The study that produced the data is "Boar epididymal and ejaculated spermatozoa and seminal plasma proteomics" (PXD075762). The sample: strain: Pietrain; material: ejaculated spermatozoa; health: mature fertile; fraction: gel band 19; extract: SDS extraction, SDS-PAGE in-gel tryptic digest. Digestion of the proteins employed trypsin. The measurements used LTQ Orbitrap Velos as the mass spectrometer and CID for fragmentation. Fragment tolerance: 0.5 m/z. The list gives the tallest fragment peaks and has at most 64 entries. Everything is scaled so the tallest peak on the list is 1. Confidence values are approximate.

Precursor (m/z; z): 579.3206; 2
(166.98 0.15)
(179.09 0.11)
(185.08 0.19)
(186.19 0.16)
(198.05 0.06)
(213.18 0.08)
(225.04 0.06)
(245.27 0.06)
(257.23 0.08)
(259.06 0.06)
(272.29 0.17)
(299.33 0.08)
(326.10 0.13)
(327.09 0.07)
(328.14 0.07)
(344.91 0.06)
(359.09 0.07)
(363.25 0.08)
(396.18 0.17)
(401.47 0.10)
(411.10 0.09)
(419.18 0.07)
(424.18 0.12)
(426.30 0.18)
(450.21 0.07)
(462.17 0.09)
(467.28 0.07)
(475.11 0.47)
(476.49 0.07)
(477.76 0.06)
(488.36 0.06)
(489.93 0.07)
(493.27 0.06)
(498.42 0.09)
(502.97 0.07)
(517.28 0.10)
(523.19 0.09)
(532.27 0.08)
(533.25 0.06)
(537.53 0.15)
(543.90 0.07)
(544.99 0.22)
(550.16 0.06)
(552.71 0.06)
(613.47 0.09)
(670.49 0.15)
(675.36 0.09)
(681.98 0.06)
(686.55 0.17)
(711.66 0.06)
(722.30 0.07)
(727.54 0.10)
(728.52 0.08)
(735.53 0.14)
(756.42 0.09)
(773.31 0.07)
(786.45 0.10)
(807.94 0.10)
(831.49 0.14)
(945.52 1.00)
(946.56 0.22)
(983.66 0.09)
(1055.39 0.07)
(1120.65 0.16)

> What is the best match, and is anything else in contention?
IVGGW(diox)DLLPR - 90%

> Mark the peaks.
185.08 → a(2)
213.18 → b(2)
272.29 → y(2)
299.33 → a(4)
498.42 → y(4)
517.28 → a(5)
613.47 → y(5)
773.31 → b(7)
831.49 → y(6)
945.52 → y(8)
946.56 → y(8) 13C
983.66 → b(9)

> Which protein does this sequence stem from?
Amine oxidase (IL4I1, A0A8D0TQD1), residues 271 to 280.